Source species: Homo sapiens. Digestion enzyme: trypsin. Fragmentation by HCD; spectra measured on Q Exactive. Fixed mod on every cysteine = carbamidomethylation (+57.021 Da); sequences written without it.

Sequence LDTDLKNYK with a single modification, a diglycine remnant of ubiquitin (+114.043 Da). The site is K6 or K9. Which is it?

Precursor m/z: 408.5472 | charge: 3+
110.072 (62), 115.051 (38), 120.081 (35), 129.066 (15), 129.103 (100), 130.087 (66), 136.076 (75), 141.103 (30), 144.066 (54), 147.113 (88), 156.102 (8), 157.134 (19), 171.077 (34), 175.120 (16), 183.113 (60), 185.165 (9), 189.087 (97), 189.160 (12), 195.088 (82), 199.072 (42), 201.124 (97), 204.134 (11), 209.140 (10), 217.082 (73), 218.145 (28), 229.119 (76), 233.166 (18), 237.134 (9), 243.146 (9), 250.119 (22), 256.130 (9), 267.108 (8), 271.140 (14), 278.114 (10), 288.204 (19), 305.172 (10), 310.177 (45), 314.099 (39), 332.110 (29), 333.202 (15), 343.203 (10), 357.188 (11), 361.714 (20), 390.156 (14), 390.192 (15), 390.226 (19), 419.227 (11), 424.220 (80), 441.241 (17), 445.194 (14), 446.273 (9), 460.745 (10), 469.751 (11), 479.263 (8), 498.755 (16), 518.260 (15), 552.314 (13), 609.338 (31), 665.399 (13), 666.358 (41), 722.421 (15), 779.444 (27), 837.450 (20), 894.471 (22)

LDTDLK(gg)NYK, with K6 as the site. What is seen for y1 at 147.113 and y2 at 310.177 fits K6 and does not fit K9.

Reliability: 0.99
Labelled peaks:
- 129.10: y1-H2O
- 130.09: y1-NH3
- 136.08: Y immonium
- 147.11: y1
- 201.12: a2
- 229.12: b2
- 310.18: y2
- 314.10: int(DTD-H2O)
- 332.11: int(DTD)
- 390.23: y5(2+)
- 424.22: y3
- 445.19: b4
- 666.36: y4
- 779.44: y5
- 894.47: y6